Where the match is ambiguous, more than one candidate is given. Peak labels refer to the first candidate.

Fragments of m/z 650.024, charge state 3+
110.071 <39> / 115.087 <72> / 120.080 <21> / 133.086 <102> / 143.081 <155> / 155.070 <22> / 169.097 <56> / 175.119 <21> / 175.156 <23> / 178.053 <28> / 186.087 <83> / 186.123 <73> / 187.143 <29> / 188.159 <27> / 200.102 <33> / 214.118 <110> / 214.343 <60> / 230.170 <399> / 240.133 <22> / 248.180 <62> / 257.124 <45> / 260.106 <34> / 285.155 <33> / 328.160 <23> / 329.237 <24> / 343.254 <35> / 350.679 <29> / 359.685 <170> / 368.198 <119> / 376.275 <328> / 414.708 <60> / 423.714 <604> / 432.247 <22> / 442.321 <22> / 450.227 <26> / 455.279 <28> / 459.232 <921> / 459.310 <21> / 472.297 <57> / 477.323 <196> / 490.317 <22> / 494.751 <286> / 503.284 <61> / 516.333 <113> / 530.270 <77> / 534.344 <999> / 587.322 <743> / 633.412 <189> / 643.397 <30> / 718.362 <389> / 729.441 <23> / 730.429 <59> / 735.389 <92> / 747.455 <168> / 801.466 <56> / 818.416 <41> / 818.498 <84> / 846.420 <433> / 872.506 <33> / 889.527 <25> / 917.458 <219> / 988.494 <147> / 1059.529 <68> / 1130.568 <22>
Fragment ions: 376.275 -> y1, 477.323 -> y2, 534.344 -> y3, 633.412 -> y4, 747.455 -> y5, 818.498 -> y6, 889.527 -> y7, 343.254 -> b1, 472.297 -> b2, 587.322 -> b3, 718.362 -> b4, 846.420 -> b5, 917.458 -> b6, 988.494 -> b7, 1059.529 -> b8, 1130.568 -> b9, 459.310 -> y2-H2O, 516.333 -> y3-H2O, 729.441 -> y5-H2O, 730.429 -> y5-NH3, 801.466 -> y6-NH3, 872.506 -> y7-NH3, 115.087 -> int(AA-CO), 143.081 -> int(AA), 186.087 -> int(AN), 186.123 -> int(NV-CO), 200.102 -> int(QA), 214.118 -> int(NV), 257.124 -> int(AAN), 260.106 -> int(MQ), 285.155 -> int(ANV), 328.160 -> int(AAAN), 230.170 -> whole tag
Rank 1: [TMT6plex]-LEDMQAAAAANVGTK[TMT6plex]
P(correct): 99%
Also possible: nothing close
Modified residues: a TMT 6/10/11-plex tag on the N-terminus and a TMT 6/10/11-plex tag on K15
Elemental formula: C77[13C]8H144N20[15N]2O27S
Matched intensity: 63%
Cleavages seen: 14 of 14
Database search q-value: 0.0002
Neutral mass: 1947.050 Da
Order taken from the database: none

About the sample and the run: Proteolytic enzyme: trypsin.